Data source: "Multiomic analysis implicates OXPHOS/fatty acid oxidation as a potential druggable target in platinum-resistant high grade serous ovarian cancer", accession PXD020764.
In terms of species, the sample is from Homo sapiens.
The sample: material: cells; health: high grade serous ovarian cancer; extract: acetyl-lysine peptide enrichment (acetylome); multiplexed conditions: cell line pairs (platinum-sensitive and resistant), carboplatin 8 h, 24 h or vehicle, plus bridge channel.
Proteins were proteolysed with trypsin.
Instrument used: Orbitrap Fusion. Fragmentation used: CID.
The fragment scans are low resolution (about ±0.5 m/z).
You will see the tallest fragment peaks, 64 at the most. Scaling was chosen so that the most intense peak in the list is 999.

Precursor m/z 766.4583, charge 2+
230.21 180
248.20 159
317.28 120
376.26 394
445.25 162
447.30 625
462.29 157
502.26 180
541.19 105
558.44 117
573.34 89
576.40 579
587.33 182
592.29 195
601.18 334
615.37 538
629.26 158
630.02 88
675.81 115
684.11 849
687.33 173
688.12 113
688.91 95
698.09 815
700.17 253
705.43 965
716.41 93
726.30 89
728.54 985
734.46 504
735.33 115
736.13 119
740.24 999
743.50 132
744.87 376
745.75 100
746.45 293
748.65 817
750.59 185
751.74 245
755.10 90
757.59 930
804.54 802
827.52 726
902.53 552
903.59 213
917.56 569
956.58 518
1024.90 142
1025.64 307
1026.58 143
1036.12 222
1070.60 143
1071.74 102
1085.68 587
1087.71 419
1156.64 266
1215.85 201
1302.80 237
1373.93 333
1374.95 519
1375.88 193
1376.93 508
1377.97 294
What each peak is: 376.26 [y1 +K(+229.16)] | 447.30 [y2 +A] | 576.40 [y3 +E] | 705.43 [y4 +E] | 804.54 [y5 +V] | 917.56 [y6 +L] | 1087.71 [y7 +K(+42.01)] | 1215.85 [y8 +Q] | 317.28 [b1 +(+229.16)-S] | 445.25 [b2 +Q] | 615.37 [b3 +K(+42.01)] | 728.54 [b4 +L] | 827.52 [b5 +V] | 956.58 [b6 +E] | 1085.68 [b7 +E] | 1156.64 [b8 +A] | 558.44 [y3-H2O] | 587.33 [a3] | 757.59 [parent-H2O^2+]
Interpretation: (+229.16)-SQK(+42.01)LVEEAK(+229.16) [99%]
Modified residues: a TMT 6/10/11-plex tag on the N-terminus, acetylation on K3 and a TMT 6/10/11-plex tag on K9
Chemical formula: C62[13C]8H120N14[15N]2O21
Error: -0.2 ppm
Share of listed intensity explained: 44%
Bond coverage: 8 of 8
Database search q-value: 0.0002